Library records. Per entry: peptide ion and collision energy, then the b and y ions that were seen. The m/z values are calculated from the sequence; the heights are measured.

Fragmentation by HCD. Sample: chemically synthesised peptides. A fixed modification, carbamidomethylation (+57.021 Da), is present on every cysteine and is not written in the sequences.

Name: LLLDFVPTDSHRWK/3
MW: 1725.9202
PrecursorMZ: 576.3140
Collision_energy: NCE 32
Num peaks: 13
147.113 22 y1
227.175 60 b2
465.233 5 y7²⁺
513.759 100 y8²⁺
563.294 18 y9²⁺
626.352 6 y4
636.828 27 y10²⁺
694.341 40 y11²⁺
750.883 70 y12²⁺
807.425 16 y13²⁺
828.411 7 y6
929.459 7 y7
1026.512 77 y8

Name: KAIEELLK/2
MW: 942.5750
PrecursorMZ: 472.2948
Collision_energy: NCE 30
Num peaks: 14
147.113 43 y1
200.139 7 b2
260.197 19 y2
313.223 5 b3
372.729 1 y6²⁺
373.281 13 y3
442.266 3 b4
502.324 12 y4
571.309 11 b5
631.366 21 y5
684.393 25 b6
744.450 61 y6
797.477 13 b7
815.487 100 y7

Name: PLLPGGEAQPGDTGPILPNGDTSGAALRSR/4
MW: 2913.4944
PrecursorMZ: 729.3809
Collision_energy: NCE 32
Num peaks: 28
175.119 16 y1
211.144 47 b2
262.151 3 y2
324.228 18 b3
421.281 2 b4
459.759 17 y9²⁺
535.324 4 b6
542.297 3 y16³⁺
545.784 5 y11²⁺
602.805 8 y12²⁺
651.331 100 y13²⁺
652.336 15 y20³⁺
664.366 18 b7
684.687 11 y21³⁺
707.873 32 y14²⁺
735.404 7 b8
764.416 7 y15²⁺
812.942 45 y16²⁺
817.464 3 y8
841.453 29 y17²⁺
863.462 20 b9
891.977 31 y18²⁺
918.512 8 y9
949.490 6 y19²⁺
978.001 9 y20²⁺
1017.536 9 b11
1026.527 28 y21²⁺
1301.656 6 y13

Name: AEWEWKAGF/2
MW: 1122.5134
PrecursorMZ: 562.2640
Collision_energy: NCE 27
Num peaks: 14
166.086 66 y1
201.087 55 b2
223.108 16 y2
294.145 8 y3
387.166 16 b3
422.240 36 y4
462.224 65 y7²⁺
516.209 14 b4
608.319 100 y5
702.288 5 b5
737.362 58 y6
901.420 7 b7
923.441 96 y7
958.442 14 b8

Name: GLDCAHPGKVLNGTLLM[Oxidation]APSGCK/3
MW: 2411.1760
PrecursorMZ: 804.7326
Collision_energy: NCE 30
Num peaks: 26
147.113 12 y1
171.113 20 b2
286.140 13 b3
307.143 13 y2
364.165 26 y3
440.207 16 y8²⁺
451.197 14 y4
468.721 12 b9²⁺
518.256 18 b10²⁺
548.250 100 y5
574.798 18 b11²⁺
619.287 77 y6
654.266 65 b6
710.854 12 b14²⁺
766.322 83 y7
823.938 21 b16²⁺
879.406 67 y8
879.966 46 y17²⁺
932.974 13 b18²⁺
936.436 11 b9
948.495 16 y18²⁺
992.490 44 y9
1093.538 16 y10
1148.588 15 b11
1150.559 29 y11
1264.602 19 y12

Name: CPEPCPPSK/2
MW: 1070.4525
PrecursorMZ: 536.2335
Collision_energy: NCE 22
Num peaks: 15
147.113 4 y1
258.091 24 b2
331.198 7 y3
343.171 21 y6²⁺
387.133 66 b3
407.692 10 y7²⁺
428.250 48 y4
456.218 36 y8²⁺
484.186 6 b4
588.281 6 y5
644.217 11 b5
685.334 100 y6
814.376 28 y7
911.429 4 y8
925.354 3 b8

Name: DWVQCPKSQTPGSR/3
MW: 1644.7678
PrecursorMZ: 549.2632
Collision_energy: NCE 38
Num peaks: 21
175.119 11 y1
208.616 7 y4²⁺
259.140 2 y5²⁺
302.114 67 b2
319.172 6 y3
401.182 3 b3
416.225 53 y4
430.733 13 y8²⁺
479.259 30 y9²⁺
517.273 17 y5
529.241 1 b4
559.275 32 y10²⁺
615.782 3 b10²⁺
623.304 9 y11²⁺
645.331 17 y6
672.838 27 y12²⁺
732.363 68 y7
860.458 18 y8
957.511 100 y9
1117.542 23 y10
1245.600 1 y11

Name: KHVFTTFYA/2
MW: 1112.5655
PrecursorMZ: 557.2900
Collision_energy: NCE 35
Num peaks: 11
253.118 100 y2
266.161 28 b2
307.176 2 b5²⁺
357.700 4 b6²⁺
365.230 24 b3
431.235 8 b7²⁺
512.298 19 b4
613.346 12 b5
714.393 32 b6
861.462 57 b7
1024.525 3 b8

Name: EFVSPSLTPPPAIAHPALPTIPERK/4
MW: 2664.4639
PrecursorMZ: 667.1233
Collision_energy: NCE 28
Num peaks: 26
147.113 4 y1
265.158 7 y4²⁺
277.118 27 b2
376.187 13 b3
420.751 11 y7²⁺
463.219 13 b4
477.293 2 y8²⁺
529.309 22 y4
537.651 3 y15³⁺
561.338 10 y10²⁺
570.002 15 y16³⁺
602.353 100 y17³⁺
636.035 14 y18³⁺
647.304 5 b6
735.091 30 y21³⁺
757.446 15 y14²⁺
760.388 9 b7
764.102 6 y22³⁺
805.972 17 y15²⁺
840.494 16 y7
854.499 37 y16²⁺
861.435 8 b8
903.025 94 y17²⁺
953.549 18 y18²⁺
1010.091 4 y19²⁺
1121.668 5 y10

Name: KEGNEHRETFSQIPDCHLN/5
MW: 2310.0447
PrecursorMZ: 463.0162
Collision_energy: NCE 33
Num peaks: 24
133.061 37 y1
246.145 5 y2
258.145 5 b2
327.490 2 b8³⁺
348.159 5 b6²⁺
361.172 13 b9³⁺
378.161 69 y6²⁺
383.204 26 y3
410.195 13 b10³⁺
426.210 7 b7²⁺
434.703 2 y7²⁺
439.206 65 b11³⁺
481.892 18 b12³⁺
490.731 8 b8²⁺
541.255 46 b9²⁺
542.248 8 y9²⁺
543.234 27 y4
558.252 7 b5
614.789 72 b10²⁺
615.782 12 y10²⁺
658.305 100 b11²⁺
695.311 3 b6
722.334 37 b12²⁺
755.314 77 y6

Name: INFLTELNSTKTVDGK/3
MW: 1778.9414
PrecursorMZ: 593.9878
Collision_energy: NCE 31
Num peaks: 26
147.113 10 y1
204.134 62 y2
228.134 100 b2
319.161 26 y3
375.203 43 b3
418.230 11 y4
475.251 8 y9²⁺
488.287 4 b4
519.277 21 y5
531.793 27 y10²⁺
596.314 22 y11²⁺
631.343 3 b11²⁺
646.838 93 y12²⁺
703.380 49 y13²⁺
718.377 2 b6
748.420 12 y7
776.914 48 y14²⁺
817.425 9 b15²⁺
833.936 25 y15²⁺
835.452 24 y8
945.504 1 b8
949.495 39 y9
1062.579 24 y10
1191.622 12 y11
1292.669 18 y12
1405.753 2 y13